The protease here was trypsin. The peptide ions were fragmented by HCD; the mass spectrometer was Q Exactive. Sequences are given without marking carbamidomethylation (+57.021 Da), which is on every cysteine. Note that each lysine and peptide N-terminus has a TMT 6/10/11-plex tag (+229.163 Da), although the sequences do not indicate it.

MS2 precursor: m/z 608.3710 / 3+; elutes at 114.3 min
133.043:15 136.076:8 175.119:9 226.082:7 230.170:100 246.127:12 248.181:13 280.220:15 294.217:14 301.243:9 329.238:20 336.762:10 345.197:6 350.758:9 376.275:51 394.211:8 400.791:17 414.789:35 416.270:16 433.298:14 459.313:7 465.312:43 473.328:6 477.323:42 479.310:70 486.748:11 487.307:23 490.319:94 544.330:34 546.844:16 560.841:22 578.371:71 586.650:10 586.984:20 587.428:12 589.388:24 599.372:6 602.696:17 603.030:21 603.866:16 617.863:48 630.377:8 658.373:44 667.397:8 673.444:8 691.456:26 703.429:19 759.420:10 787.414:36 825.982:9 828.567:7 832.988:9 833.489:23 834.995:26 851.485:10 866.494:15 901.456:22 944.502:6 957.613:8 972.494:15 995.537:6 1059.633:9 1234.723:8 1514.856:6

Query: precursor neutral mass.
The neutral mass is 1822.091 Da, from (m/z − 1.00728) × 3.

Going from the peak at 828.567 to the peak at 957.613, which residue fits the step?
gap=129.046; residue=glutamate (E); residue mass=129.043

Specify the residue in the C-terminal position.
The residue is lysine (K).

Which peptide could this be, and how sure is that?
1. KLQEYNVGGK - secure

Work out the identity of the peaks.
imm(Y) at 136.076, tag ion at 230.170, b1^2+ at 294.217, b2^2+ at 350.758, y1 at 376.275, b3^2+ at 414.789, y2-17 at 416.270, y2 at 433.298, b4^2+ at 479.310, y3 at 490.319, b5^2+ at 560.841, b1 at 587.428, y4 at 589.388, precursor-17^3+ at 602.696, precursor-17^3+ iso1 at 603.030, b6^2+ at 617.863, b7^2+ at 667.397, y5 at 703.429, b3 at 828.567, y6 at 866.494, b4 at 957.613, y7 at 995.537, b6 at 1234.723

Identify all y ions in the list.
y1, y2, y3, y4, y5, y6 and y7.